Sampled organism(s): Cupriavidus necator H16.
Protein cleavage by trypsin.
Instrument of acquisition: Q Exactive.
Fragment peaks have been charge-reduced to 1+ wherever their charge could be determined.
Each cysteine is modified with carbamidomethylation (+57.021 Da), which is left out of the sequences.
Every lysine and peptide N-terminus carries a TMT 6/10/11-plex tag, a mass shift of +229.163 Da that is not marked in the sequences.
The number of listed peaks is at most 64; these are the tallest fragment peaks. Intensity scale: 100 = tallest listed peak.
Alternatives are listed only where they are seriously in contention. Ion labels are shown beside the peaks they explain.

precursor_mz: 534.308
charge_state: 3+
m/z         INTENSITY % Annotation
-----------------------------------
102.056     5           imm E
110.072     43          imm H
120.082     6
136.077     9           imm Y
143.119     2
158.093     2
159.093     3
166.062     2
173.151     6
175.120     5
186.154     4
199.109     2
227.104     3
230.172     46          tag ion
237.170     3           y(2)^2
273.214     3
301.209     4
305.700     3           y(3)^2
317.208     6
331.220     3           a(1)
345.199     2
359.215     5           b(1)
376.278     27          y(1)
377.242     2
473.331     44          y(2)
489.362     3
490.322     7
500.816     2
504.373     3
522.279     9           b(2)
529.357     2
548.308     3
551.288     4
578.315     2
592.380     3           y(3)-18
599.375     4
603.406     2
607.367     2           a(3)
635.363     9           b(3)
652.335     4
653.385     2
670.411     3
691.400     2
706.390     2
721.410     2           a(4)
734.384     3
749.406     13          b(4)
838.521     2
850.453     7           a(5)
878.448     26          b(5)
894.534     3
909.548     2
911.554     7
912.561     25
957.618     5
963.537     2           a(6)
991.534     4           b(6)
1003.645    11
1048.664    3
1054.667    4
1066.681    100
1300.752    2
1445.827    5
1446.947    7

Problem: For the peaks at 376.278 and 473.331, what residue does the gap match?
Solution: A gap of 97.053 fits proline (P), residue mass 97.053.

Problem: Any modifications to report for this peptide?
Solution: No, there is none to report.

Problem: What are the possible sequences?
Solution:
#1 EYLNEIHPK: near certain, 99%

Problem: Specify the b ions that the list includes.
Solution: b1, b2, b3, b4, b5 and b6.